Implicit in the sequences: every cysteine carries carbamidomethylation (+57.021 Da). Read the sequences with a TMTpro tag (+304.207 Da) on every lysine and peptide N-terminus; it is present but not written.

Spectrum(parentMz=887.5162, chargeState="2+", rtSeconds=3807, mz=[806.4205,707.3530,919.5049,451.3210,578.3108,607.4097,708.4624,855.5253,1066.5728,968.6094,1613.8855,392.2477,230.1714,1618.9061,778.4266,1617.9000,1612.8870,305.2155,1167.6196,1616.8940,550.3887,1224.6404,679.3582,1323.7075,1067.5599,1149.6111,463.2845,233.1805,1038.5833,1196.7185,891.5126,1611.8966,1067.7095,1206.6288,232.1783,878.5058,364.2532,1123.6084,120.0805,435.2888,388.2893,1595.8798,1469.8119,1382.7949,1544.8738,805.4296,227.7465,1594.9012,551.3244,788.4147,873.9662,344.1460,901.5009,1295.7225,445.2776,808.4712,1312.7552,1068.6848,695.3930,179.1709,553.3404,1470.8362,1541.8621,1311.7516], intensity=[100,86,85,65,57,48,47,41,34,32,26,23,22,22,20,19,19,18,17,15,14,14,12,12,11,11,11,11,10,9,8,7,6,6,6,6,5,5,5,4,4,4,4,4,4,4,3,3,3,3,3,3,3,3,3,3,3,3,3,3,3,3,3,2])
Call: SADEVLFTGVK (prob. 99%)
PTMs: only the fixed ones
Precursor mass error: +0.5 ppm
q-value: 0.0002
Protein match: Sorting nexin-5 (SNX5, Q9Y5X3)
Organism: Homo sapiens
Neutral mass: 1773.018 Da
Annotation: {"806.4205": "b5", "707.3530": "b4", "919.5049": "b6", "451.3210": "y1", "578.3108": "b3", "607.4097": "y3", "708.4624": "y4", "855.5253": "y5", "1066.5728": "b7", "968.6094": "y6", "392.2477": "b1", "778.4266": "a5", "305.2155": "intact tag", "1167.6196": "b8", "550.3887": "y2", "1224.6404": "b9", "679.3582": "a4", "1323.7075": "b10", "1149.6111": "b8-H2O", "463.2845": "b2", "1038.5833": "a7", "1196.7185": "y8", "891.5126": "a6", "1206.6288": "b9-H2O", "878.5058": "prec-H2O²⁺", "364.2532": "a1", "120.0805": "F immonium", "435.2888": "a2", "1382.7949": "y10", "788.4147": "b5-H2O", "344.1460": "internal-DEV", "901.5009": "b6-H2O", "1295.7225": "a10", "445.2776": "b2-H2O", "1312.7552": "y9 M+1", "1311.7516": "y9"}

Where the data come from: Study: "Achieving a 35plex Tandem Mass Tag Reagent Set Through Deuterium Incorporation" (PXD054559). Material from Homo sapiens was analysed. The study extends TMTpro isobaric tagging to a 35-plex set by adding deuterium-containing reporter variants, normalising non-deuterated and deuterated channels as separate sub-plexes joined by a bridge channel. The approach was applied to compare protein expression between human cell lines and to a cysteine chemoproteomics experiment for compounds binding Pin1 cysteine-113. Conditions of this sample: material: cells. Enzyme: trypsin. Fragmentation technique: HCD.